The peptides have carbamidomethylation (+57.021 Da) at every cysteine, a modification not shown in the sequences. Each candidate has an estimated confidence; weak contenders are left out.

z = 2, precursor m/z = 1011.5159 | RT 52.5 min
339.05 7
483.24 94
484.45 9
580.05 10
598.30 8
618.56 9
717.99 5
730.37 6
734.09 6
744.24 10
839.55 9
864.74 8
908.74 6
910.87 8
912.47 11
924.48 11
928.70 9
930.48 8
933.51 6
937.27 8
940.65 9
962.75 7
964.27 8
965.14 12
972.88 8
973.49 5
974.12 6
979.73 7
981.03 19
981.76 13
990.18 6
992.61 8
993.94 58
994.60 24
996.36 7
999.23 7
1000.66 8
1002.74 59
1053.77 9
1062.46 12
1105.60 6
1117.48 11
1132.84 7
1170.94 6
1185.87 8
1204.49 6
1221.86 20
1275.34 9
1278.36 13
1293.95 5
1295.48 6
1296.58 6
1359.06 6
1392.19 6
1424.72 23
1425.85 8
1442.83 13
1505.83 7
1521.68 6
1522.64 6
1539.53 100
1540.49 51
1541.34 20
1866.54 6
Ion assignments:
- y4, 483.24
- y5, 598.30
- y15++, 933.51
- b11, 1424.72
- b12, 1539.53
- b7-NH3, 839.55
- b12-H2O, 1521.68
- b15++ or y15-H2O++, 924.48
- p-H2O++, 1002.74
- b11 M+1, 1425.85
- b12 M+1, 1540.49
Proposed sequence: RFQTIPLYYIEDHNGR [0.90]
Calculated mass: 2021.0119 Da | Precursor mass error: +2.6 ppm | Share of listed intensity explained: 42% | Cleavages seen: 3 of 15 | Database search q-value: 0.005 | Protein match: Ribosome biogenesis protein BMS1 homolog (BMS1, Q14692) | Position in protein: 950-965 | Species: Homo sapiens | Observed mass: 2021.017 Da

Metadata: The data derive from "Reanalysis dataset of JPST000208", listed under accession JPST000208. The origin of the sample is Homo sapiens. Sample details: material: cultured cells; health: colorectal cancer; mixed cell lines: SW480 (non-metastatic) and SW620 (metastatic). Proteolysis was carried out with trypsin. The peptides were measured on LTQ Orbitrap Velos. Fragment tolerance: 0.5 m/z.